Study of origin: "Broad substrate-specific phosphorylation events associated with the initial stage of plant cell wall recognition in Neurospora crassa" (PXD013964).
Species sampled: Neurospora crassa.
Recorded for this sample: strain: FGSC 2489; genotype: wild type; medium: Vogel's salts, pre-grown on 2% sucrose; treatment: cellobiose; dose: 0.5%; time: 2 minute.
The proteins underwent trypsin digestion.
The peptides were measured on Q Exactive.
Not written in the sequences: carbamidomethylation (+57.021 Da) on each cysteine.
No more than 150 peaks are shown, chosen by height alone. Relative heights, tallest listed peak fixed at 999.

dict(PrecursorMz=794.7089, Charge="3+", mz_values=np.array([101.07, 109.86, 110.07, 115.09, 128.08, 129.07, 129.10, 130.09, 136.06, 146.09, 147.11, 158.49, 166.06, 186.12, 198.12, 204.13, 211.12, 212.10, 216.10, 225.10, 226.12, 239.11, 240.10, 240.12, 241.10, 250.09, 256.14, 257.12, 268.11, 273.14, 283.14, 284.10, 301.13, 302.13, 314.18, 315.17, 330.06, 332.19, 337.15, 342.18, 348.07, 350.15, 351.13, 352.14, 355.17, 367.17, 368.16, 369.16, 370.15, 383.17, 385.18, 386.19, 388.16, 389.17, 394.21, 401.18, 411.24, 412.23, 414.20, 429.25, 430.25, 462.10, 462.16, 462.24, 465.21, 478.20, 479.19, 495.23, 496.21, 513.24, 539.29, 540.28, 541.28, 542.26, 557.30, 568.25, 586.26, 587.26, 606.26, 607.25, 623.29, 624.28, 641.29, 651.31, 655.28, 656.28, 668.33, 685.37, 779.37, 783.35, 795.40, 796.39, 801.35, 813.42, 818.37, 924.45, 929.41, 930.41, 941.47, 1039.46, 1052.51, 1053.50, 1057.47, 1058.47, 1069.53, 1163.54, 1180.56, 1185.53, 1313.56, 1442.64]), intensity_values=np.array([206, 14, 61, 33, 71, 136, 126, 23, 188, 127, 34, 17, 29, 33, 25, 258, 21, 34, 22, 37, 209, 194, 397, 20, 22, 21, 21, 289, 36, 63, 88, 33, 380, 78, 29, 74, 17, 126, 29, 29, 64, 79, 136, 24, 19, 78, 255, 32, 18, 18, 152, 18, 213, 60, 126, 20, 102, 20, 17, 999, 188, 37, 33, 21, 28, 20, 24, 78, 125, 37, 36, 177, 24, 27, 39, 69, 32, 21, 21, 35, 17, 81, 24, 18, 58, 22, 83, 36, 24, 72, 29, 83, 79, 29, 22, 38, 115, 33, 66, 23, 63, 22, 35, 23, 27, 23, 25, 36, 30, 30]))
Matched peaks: 147.11 y1 | 204.13 y2 | 332.19 y3 | 429.25 y4 | 557.30 y5 | 685.37 y6 | 813.42 y7 | 941.47 y8 | 1069.53 y9 | 301.13 b2 | 388.16 b3 | 586.26 b5 | 337.15 b6^2 | 801.35 b7 | 401.18 b7^2 | 929.41 b8 | 465.21 b8^2 | 1057.47 b9 | 1185.53 b10 | 129.10 y1-H2O | 130.09 y1-NH3 | 186.12 y2-H2O | 314.18 y3-H2O | 315.17 y3-NH3 | 411.24 y4-H2O | 412.23 y4-NH3 | 540.28 y5-NH3 | 668.33 y6-NH3 | 796.39 y7-NH3 | 924.45 y8-NH3 | 1052.51 y9-NH3 | 1180.56 y10-NH3 | 370.15 b3-H2O | 568.25 b5-H2O | 655.28 b6-H2O | 783.35 b7-H2O | 1039.46 b9-H2O | 273.14 a2 | 198.12 int QP-CO | 216.10 int SQ | 225.10 int HS | 226.12 int QP | 257.12 int QQ | 283.14 int PQG | 385.18 int QQQ | 414.20 int PTSQ | 513.24 int QQQQ | 542.26 int PTSQQ | 101.07 imm(Q) | 110.07 imm(H) | 302.13 b2 isotope | 386.19 int QQQ isotope | 389.17 b3 isotope | 430.25 y4 isotope | 656.28 b6-H2O isotope | 930.41 b8 isotope | 1053.50 y9-NH3 isotope | 1058.47 b9 isotope
Likeliest peptide: YHSPTSQQQQQQQQQQPQGK
Estimated confidence: 99%
PTMs: none; Molecular formula: C98H152N34O36; Monoisotopic mass: 2381.1108 Da; Mass error: -2.5 ppm; Cleavages seen: 17 of 19; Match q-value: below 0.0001; Stretches of unproven order: Y1-H2, P4-T5